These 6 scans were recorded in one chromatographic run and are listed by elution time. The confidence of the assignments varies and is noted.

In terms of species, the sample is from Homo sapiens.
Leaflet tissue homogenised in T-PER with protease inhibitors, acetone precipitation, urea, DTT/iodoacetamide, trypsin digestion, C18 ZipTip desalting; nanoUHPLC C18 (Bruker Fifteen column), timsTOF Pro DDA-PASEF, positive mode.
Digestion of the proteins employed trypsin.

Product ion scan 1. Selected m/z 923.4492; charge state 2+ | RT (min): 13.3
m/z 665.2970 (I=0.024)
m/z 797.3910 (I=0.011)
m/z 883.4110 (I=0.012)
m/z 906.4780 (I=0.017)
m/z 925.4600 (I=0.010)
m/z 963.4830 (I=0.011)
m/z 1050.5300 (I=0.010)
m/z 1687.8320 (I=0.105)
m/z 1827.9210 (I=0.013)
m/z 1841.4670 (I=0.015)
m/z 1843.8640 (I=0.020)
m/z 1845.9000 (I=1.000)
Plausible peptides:
#1 TGP[Oxidation]P[Oxidation]GPSGISGPP[Oxidation]GPP[Oxidation]GPAGK	0.15
#2 TGPP[Oxidation]GP[Oxidation]SGISGPP[Oxidation]GPP[Oxidation]GPAGK	0.15
Observed mass: 1844.884 Da
Fragment assignments under the best match:
665.2970	b8-H2O
883.4110	b10
906.4780	y10
963.4830	y11
1050.5300	y12
1687.8320	y19
1845.9000	prec

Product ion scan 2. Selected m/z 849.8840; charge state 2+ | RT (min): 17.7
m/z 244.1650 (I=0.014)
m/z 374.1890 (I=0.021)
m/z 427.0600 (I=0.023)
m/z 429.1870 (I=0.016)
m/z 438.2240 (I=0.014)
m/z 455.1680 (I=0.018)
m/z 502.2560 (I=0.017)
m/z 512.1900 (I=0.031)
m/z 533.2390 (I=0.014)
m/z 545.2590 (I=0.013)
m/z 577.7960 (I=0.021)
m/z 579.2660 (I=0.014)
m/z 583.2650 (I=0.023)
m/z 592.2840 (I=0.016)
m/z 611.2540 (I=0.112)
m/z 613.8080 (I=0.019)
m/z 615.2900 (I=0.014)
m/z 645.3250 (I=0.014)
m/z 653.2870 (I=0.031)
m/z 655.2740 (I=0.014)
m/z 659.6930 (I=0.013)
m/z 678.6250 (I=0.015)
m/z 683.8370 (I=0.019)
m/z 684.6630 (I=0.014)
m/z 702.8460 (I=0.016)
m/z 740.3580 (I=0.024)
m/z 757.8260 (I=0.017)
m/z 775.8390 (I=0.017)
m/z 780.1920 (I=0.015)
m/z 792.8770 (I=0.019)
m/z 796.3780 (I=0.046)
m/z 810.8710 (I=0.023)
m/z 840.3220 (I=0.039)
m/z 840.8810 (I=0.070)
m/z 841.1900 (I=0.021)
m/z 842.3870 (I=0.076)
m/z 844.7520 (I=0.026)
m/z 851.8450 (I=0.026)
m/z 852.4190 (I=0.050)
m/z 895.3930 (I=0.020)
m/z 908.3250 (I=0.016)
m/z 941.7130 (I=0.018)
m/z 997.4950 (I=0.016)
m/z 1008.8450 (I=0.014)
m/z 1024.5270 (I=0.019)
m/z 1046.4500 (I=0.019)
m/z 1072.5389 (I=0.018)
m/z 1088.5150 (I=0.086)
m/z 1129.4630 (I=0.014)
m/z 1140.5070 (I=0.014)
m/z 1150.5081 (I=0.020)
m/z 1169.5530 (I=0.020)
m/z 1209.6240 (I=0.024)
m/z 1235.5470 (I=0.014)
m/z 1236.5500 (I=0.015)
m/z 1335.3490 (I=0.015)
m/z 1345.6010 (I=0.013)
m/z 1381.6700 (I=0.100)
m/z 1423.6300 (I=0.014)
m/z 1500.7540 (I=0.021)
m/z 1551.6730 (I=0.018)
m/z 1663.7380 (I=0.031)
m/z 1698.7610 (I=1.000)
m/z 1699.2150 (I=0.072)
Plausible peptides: unidentified
Observed mass: 1697.753 Da

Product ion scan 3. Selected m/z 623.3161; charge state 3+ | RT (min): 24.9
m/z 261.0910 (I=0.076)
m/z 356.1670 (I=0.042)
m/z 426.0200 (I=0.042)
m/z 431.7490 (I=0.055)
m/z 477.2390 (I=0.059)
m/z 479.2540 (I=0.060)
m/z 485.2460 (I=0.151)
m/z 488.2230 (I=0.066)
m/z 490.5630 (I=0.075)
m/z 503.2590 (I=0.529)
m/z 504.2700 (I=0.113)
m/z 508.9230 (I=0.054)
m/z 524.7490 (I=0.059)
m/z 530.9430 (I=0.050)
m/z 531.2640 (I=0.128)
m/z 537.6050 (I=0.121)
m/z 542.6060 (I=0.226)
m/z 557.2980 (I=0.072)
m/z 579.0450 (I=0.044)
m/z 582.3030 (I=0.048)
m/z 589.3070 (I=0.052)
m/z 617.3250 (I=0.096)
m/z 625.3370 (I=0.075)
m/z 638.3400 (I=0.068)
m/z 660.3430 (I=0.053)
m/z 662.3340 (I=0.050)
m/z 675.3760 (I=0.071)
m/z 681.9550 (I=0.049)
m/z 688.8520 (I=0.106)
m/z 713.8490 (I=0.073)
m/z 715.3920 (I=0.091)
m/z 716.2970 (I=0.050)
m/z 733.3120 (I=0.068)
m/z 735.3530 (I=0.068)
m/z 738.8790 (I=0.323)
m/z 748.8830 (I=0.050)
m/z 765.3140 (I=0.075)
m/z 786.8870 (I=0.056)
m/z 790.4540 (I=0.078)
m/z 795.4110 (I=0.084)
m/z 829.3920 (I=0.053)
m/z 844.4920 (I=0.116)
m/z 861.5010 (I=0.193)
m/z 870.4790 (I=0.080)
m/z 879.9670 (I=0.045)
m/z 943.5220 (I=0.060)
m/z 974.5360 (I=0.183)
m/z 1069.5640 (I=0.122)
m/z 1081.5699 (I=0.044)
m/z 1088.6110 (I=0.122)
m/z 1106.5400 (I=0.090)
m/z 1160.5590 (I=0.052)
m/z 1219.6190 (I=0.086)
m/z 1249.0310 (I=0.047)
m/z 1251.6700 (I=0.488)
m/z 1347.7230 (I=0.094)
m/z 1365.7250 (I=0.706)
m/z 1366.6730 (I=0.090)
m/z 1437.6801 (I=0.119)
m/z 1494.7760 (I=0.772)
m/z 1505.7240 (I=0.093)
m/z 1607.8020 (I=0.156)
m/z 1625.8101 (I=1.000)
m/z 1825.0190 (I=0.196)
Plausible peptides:
#1 EIMENYNIALRW[Oxidation]TAK	0.70
Observed mass: 1866.926 Da
Fragment assignments:
261.0910	int ME
356.1670	b3-H2O
503.2590	y4-H2O
531.2640	int RW[Oxidation]TA
542.6060	y13^3+
617.3250	prec-H2O^3+
660.3430	y5-NH3
738.8790	y12-H2O^2+
790.4540	y6
861.5010	y7
1088.6110	y9
1251.6700	y10
1347.7230	y11-H2O
1365.7250	y11
1494.7760	y12
1607.8020	y13-H2O
1625.8101	y13

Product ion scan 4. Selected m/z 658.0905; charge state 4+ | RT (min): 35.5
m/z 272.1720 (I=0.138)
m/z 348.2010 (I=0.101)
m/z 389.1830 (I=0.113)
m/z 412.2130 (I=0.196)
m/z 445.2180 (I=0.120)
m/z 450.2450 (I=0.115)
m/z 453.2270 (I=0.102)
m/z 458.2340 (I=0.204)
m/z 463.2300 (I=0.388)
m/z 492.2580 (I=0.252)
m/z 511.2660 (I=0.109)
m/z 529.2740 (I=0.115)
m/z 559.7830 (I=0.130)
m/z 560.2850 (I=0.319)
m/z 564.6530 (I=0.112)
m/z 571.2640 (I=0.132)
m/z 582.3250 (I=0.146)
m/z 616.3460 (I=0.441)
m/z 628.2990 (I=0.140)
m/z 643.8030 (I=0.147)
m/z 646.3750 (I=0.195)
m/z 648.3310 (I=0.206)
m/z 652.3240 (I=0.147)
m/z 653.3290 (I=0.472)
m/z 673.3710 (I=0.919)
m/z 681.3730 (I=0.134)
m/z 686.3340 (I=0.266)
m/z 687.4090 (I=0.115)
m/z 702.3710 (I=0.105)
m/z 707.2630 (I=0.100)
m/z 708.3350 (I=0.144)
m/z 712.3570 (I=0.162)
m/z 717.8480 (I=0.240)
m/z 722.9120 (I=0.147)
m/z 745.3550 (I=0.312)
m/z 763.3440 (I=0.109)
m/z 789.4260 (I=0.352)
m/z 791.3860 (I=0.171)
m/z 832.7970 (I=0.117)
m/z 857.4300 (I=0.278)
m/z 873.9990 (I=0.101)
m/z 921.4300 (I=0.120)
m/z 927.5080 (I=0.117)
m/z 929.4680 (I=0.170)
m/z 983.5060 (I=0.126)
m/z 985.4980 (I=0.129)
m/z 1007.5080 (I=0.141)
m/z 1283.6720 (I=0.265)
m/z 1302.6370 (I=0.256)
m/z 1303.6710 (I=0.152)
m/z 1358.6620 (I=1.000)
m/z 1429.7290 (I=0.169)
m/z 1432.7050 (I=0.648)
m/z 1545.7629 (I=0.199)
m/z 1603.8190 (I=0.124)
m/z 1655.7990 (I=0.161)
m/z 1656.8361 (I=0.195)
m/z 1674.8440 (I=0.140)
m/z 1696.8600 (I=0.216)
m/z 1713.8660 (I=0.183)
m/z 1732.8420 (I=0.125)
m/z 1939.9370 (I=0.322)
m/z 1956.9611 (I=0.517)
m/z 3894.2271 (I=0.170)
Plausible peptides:
#1 KYNPIPSVQLMGNGFH[Carbamidomethyl]FLAGEPR	0.40
Observed mass: 2628.333 Da
Fragment assignments:
272.1720	y2
348.2010	b6-H2O^2+
389.1830	b3-NH3
458.2340	y4
492.2580	y8^2+
511.2660	y5-H2O
529.2740	y5
616.3460	b5
745.3550	y13^2+
789.4260	y7
983.5060	y8
985.4980	b17-H2O^2+
1007.5080	y18^2+
1358.6620	y12

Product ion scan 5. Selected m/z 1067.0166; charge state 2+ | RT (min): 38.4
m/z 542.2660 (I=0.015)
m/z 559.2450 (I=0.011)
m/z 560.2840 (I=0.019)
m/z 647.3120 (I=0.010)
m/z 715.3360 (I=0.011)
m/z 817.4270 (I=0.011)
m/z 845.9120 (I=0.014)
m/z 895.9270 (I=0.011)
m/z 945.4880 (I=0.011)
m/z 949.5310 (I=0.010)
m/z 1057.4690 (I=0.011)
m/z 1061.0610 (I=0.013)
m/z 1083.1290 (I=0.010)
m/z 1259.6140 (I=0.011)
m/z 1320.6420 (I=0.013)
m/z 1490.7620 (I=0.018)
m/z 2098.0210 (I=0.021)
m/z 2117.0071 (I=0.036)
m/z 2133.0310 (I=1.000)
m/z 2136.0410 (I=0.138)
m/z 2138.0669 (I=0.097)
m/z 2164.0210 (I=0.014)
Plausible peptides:
#1 GWVTDGFSSLK[Carbamidomethyl]DYWSTVK	0.20
#2 GWVTDGFSSLKD[Carbamidomethyl]YWSTVK	0.10
Observed mass: 2132.019 Da
Fragment assignments under the best match:
559.2450	b5
895.9270	y15^2+
2133.0310	prec

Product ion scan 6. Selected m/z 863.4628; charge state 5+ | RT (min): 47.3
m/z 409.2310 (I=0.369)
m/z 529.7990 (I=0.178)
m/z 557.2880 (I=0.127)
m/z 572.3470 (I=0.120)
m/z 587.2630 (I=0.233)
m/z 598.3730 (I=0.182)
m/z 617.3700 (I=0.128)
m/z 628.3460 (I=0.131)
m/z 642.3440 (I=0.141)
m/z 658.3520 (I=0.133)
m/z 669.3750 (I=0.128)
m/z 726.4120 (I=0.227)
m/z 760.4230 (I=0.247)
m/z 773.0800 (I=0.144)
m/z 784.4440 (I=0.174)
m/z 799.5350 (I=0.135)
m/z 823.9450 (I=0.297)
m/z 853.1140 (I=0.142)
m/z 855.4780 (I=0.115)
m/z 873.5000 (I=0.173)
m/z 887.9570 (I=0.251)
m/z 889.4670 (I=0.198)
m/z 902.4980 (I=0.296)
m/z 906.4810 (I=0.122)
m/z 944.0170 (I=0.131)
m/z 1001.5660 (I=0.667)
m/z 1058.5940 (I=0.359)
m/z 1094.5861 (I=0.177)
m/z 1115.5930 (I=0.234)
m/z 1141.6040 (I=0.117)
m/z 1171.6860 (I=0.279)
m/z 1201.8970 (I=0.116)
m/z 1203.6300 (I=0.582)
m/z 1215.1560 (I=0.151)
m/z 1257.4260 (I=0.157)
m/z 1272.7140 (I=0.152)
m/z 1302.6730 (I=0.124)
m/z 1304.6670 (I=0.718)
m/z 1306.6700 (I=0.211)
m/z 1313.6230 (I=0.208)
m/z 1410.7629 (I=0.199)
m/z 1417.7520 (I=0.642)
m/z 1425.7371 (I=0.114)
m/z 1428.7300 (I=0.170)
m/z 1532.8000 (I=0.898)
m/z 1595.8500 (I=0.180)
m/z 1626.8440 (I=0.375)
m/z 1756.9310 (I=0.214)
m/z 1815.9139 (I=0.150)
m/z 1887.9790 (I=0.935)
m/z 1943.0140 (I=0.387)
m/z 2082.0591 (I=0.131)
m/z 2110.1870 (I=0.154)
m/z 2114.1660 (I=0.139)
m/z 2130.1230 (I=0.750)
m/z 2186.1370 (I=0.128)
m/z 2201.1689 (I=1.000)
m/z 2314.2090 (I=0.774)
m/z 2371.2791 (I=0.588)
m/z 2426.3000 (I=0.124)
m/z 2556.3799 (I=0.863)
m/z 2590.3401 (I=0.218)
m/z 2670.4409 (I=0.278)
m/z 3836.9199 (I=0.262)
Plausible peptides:
#1 LFLKDNGLVGIEEQSLWGLAELLELDLTSN[Deamidated]QLTHLPHR	0.80
Observed mass: 4312.278 Da
Fragment assignments:
409.2310	y3
617.3700	b5
642.3440	y5-NH3
760.4230	y6
853.1140	y22^3+
855.4780	y7-H2O
873.5000	y7
887.9570	y15^2+
1001.5660	y8
1203.6300	y10
1304.6670	y11
1410.7629	b13-H2O
1417.7520	y12
1532.8000	y13
1626.8440	b15-NH3
1756.9310	b16
1887.9790	y16
1943.0140	b17
2130.1230	y18
2201.1689	y19
2314.2090	y20
2371.2791	y21
2426.3000	b22
2670.4409	y23